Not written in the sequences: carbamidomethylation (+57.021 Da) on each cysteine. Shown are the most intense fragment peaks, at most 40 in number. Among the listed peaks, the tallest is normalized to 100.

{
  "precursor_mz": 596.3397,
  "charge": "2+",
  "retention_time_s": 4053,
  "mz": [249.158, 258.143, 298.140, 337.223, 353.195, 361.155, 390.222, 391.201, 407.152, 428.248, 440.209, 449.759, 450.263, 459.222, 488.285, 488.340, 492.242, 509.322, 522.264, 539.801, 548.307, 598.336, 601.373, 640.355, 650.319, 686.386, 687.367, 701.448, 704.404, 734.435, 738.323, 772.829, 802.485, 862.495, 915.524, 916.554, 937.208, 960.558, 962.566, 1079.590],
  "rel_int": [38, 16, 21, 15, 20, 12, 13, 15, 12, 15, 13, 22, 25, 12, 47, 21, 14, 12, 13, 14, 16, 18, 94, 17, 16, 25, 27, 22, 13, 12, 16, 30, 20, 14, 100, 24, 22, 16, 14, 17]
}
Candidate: LYNTVLPPFK
P(correct): 0.99
Modifications: none
Chemical formula: C59H90N12O14
Theoretical neutral mass: 1190.6699 Da
Mass error: -4.3 ppm
Matched intensity: 50%
Backbone bonds with an ion: 6 of 9
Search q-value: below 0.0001
Protein match: beta-glucosidase (SAMN05444388_11717, A0A1M5VEF9)
Species: Flavobacterium johnsoniae
Observed mass: 1190.665 Da
Peak annotations:
m/z 915.524: y8
m/z 601.373: y5
m/z 488.285: y4
m/z 249.158: a2
m/z 687.367: b6-NH3
m/z 686.386: b6-H2O
m/z 450.263: y8-NH3++ isotope
m/z 449.759: y8-NH3++
m/z 391.201: b3
m/z 428.248: int NTVL
m/z 492.242: b4
m/z 539.801: y9++
m/z 704.404: b6

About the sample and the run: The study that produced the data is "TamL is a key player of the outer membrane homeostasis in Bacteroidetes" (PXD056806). The analysed material came from Flavobacterium johnsoniae. The study asks what the TamA-like lipoprotein TamL does in the Bacteroidota Flavobacterium johnsoniae, using an IPTG-controlled TamL depletion strain. Cells were grown with IPTG (TamL expressed) or without it (TamL depleted), and outer membrane fractions and outer membrane vesicles were compared by label-free proteomics, with lipidomics and pull-downs as further analyses. Digestion enzyme: trypsin. Measured on timsTOF Pro.